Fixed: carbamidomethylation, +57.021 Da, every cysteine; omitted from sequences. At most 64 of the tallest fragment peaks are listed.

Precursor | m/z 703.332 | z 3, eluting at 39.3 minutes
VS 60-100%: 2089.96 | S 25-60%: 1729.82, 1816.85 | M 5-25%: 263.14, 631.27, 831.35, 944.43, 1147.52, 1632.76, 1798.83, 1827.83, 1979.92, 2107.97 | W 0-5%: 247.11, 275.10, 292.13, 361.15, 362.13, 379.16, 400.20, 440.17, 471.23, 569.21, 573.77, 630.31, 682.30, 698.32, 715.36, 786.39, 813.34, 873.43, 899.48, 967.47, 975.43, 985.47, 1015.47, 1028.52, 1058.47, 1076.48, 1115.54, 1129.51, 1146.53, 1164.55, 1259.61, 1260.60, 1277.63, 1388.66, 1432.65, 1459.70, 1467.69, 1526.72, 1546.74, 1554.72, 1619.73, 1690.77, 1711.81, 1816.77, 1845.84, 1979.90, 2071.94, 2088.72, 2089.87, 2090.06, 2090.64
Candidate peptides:
- QYSPSLRCTALEACAHPF: 99%
Mods: only the fixed ones; Intensity explained: 61%; Bond coverage: 12 of 17; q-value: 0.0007; Precursor neutral mass: 2106.974 Da; Residues whose order the peaks leave open: S5-L6, R7-T9, E12-A13, P17-F18
Fragment ions: 263.14 y2 | 400.20 y3 | 471.23 y4 | 631.27 y5 | 831.35 y7 | 944.43 y8 | 1015.47 y9 | 1432.65 y12 | 1632.76 y14 | 1729.82 y15 | 1816.85 y16 | 1979.92 y17 | 292.13 b2 | 379.16 b3 | 1164.55 b10 | 1277.63 b11 | 1845.84 b16 | 813.34 y7-H2O | 1711.81 y15-H2O | 1798.83 y16-H2O | 275.10 b2-NH3 | 361.15 b3-H2O | 362.13 b3-NH3 | 975.43 b8-NH3 | 1076.48 b9-NH3 | 1146.53 b10-H2O | 1147.52 b10-NH3 | 573.77 b10-H2O++ | 1259.61 b11-H2O | 1260.60 b11-NH3 | 630.31 b11-H2O++ | 1388.66 b12-H2O | 1459.70 b13-H2O | 1619.73 b14-H2O | 1690.77 b15-H2O | 1827.83 b16-H2O | 2107.97 precursor | 440.17 ACAH internal | 715.36 PSLRCT internal

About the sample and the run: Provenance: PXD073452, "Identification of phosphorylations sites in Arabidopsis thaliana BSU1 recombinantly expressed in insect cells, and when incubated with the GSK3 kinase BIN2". Sampled organism(s): Arabidopsis thaliana. Proteins were digested with chymotrypsin.